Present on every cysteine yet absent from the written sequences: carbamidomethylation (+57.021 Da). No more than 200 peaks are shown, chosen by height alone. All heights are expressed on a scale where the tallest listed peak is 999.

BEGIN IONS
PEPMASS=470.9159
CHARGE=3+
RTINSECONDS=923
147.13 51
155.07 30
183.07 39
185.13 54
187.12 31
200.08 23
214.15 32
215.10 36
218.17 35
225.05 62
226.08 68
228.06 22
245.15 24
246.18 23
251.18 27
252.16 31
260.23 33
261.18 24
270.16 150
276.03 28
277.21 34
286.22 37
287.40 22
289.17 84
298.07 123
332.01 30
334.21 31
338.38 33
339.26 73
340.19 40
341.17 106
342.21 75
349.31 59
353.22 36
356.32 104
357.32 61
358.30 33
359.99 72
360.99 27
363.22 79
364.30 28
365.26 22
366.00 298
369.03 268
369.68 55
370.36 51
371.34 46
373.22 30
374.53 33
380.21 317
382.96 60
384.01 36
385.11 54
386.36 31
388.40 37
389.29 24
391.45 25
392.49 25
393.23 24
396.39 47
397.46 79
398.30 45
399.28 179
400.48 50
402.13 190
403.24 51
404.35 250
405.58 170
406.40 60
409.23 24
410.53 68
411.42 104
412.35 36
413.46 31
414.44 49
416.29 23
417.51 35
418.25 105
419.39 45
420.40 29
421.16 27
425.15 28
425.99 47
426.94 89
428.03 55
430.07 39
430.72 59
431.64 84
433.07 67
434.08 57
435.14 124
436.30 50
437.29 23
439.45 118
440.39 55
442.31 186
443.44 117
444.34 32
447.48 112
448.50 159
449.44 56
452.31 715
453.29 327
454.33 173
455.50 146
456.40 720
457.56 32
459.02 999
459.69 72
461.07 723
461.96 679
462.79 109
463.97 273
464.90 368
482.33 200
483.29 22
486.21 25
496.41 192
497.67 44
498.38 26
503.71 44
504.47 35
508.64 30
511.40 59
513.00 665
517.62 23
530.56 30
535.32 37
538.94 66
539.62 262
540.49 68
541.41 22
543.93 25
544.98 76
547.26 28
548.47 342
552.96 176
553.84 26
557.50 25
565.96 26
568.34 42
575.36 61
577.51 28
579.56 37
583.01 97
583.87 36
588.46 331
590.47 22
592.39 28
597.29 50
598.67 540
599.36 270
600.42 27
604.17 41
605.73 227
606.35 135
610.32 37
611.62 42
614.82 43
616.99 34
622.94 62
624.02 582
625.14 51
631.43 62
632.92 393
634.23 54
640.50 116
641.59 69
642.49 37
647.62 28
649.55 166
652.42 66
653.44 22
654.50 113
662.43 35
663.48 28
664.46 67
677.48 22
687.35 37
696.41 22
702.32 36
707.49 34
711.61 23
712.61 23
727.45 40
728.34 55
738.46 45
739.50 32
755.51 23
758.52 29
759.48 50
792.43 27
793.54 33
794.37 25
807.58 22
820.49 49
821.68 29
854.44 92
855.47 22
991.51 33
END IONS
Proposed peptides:
  EADALTRDHIAAK | near certain
Elemental formula: C59H99N19O21; Error: -0.3 ppm; Bonds covered: 10 of 12; From protein: Uncharacterized peptidase YqhT (yqhT, P54518); Residues: 263-275; Organism: Bacillus subtilis; Neutral mass: 1409.726 Da
Peak annotations: 147.13 -> y1, 218.17 -> y2, 289.17 -> y3, 402.13 -> y4, 270.16 -> y5++, 654.50 -> y6, 456.40 -> y8++, 513.00 -> y9++, 548.47 -> y10++, 366.00 -> y10+++, 605.73 -> y11++, 404.35 -> y11+++, 632.92 -> b12++, 298.07 -> b3-H2O, 854.44 -> b8-H2O, 496.41 -> b9-H2O++, 552.96 -> b10-H2O++, 588.46 -> b11-H2O++, 624.02 -> b12-H2O++, 464.90 -> precursor-H2O+++, 403.24 -> y4 13C, 855.47 -> b8-H2O 13C

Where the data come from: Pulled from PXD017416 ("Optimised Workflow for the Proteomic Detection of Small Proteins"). This one is from Bacillus subtilis subsp. subtilis str. 168. Experimental condition: strain: 168 trp+; material: cells (intracellular proteins); extract: Lys-C digest; method: LTQ Orbitrap Elite, CID. Fragmentation = CID. MS2 resolution: low (0.5 m/z tolerance).